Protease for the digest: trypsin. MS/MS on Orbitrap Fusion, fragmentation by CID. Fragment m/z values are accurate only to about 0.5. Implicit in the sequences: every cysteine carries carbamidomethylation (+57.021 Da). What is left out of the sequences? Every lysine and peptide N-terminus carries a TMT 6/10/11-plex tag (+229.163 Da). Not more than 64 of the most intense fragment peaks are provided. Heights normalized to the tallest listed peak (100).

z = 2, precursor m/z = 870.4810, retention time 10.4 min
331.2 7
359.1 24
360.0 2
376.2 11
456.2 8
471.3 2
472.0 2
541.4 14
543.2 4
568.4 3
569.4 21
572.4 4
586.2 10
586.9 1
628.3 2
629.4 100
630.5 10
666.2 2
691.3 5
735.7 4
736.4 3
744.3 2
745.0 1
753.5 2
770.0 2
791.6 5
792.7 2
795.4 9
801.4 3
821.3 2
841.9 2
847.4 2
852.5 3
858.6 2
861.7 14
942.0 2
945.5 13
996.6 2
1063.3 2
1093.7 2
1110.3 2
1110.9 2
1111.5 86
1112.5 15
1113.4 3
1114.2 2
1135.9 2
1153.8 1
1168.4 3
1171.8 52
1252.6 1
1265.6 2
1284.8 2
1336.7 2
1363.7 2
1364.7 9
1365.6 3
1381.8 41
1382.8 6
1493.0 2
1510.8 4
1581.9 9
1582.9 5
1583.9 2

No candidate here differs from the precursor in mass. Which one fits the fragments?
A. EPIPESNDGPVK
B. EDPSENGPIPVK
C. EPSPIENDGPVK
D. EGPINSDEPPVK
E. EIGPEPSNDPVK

Option A, EPIPESNDGPVK.

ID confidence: secure
Identified fragments: a1 331.2 | b1 359.1 | b1 M+1 360.0 | y1 376.2 | b2 456.2 | a3 541.4 | b3 569.4 | y3 572.4 | y9++ 586.2 | y4 629.4 | y4 M+1 630.5 | y5 744.3 | b5 795.4 | y6 858.6 | parent-H2O++ 861.7 | y7 945.5 | b7 996.6 | b8-H2O 1093.7 | b8 1111.5 | b8 M+1 1112.5 | b9 1168.4 | y9 1171.8 | b10 1265.6 | a11 1336.7 | y11-H2O 1363.7 | b11 or y11-NH3 1364.7 | y11 1381.8 | y11 M+1 1382.8